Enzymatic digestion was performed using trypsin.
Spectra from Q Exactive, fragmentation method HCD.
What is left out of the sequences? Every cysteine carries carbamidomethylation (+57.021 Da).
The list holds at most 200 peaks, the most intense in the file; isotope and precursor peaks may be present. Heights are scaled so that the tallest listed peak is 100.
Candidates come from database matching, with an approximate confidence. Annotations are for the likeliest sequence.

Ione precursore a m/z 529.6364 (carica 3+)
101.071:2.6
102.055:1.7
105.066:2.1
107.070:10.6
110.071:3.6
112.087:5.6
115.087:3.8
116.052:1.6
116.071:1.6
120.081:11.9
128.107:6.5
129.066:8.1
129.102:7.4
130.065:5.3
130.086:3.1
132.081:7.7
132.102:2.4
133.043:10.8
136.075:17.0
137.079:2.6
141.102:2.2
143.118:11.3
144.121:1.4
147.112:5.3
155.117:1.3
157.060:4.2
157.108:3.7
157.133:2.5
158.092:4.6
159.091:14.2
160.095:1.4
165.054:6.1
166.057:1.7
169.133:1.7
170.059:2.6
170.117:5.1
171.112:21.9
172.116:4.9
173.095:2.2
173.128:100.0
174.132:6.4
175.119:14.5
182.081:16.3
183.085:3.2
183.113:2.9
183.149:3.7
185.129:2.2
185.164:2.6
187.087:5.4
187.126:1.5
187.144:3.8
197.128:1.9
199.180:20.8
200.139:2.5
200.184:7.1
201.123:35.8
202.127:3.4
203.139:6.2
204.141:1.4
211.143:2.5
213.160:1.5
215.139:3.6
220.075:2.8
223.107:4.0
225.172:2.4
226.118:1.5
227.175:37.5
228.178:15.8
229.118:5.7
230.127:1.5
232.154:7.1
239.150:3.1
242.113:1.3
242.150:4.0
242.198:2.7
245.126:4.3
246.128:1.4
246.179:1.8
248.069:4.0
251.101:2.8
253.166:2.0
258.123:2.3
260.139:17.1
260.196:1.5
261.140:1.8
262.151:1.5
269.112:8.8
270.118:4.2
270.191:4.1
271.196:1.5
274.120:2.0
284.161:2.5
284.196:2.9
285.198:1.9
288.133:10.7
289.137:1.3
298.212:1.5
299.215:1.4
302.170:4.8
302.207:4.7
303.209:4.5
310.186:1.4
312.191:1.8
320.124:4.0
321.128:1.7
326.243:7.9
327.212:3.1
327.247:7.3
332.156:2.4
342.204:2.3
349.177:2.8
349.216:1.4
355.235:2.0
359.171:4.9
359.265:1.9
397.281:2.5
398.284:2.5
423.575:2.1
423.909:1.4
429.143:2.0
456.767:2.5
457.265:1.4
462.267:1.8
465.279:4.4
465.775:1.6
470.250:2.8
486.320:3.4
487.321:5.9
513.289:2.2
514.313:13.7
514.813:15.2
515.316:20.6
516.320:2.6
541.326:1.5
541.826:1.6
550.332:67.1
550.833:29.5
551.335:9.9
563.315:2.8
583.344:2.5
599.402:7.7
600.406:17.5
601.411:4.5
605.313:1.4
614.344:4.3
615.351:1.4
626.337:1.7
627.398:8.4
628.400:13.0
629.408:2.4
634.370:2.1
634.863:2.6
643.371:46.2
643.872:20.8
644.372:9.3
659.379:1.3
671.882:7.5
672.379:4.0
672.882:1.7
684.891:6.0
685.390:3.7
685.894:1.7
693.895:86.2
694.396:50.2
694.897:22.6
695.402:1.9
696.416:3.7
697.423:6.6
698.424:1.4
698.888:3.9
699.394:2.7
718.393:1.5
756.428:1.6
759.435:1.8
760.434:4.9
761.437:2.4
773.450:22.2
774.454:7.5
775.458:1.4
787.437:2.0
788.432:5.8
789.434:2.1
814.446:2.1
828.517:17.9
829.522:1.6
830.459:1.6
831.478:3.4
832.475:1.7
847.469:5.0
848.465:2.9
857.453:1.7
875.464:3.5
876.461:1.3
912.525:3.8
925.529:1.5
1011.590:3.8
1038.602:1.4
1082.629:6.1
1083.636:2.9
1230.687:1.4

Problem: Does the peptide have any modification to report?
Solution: No modification to report.

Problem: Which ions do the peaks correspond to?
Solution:
immonium R-17: 112.087
internal-AV-28: 143.118
internal-AV-28 13C: 144.121
y1-18: 157.108
y1-17: 158.092
immonium W: 159.091
immonium W 13C: 160.095
internal-AV: 171.112
internal-AV 13C: 172.116
a2: 173.128
a2 13C: 174.132
y1: 175.119
b2-18: 183.113
internal-PL-28: 183.149
internal-IT-28: 187.144
internal-IT-18: 197.128
b2: 201.123
b2 13C: 202.127
internal-PL: 211.143
internal-IT: 215.139
internal-WA-28: 230.127
y2-17: 245.126
y2-17 13C: 246.128
internal-WA: 258.123
internal-TW-28: 260.139
internal-TW-28 13C: 261.140
y2: 262.151
b3-18: 284.161
internal-TW: 288.133
internal-TW 13C: 289.137
b3: 302.170
internal-PLT: 312.191
internal-AVR: 327.212
y3-17: 332.156
internal-TWA: 359.171
y8-17^2+: 456.767
y8-17^2+ 13C: 457.265
y4: 462.267
y8^2+: 465.279
internal-WAVR: 513.289
y9^2+: 514.813
y10-18^2+: 541.326
y10-18^2+ 13C: 541.826
y10^2+: 550.332
y10^2+ 13C: 550.833
y10^2+ 13C2: 551.335
y5: 563.315
y11-18^2+: 634.370
y11-17^2+: 634.863
y11^2+: 643.371
y11^2+ 13C: 643.872
y11^2+ 13C2: 644.372
y12-18^2+: 684.891
y12-18^2+ 13C: 685.390
y12-18^2+ 13C2: 685.894
y12^2+: 693.895
y12^2+ 13C: 694.396
y12^2+ 13C2: 694.897
y12^2+ 13C3: 695.402
y7-17: 756.428
y7: 773.450
y7 13C: 774.454
y7 13C2: 775.458
y8-17: 912.525
y9-17: 1011.590
y10-17: 1082.629
y10-17 13C: 1083.636

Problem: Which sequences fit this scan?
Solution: SITWAVRPLTLSSR (almost certain)

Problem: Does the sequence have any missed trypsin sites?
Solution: No.

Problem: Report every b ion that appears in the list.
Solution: b2 and b3.

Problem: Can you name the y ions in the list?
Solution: y1, y2, y4, y5, y7, y8, y9, y10, y11 and y12.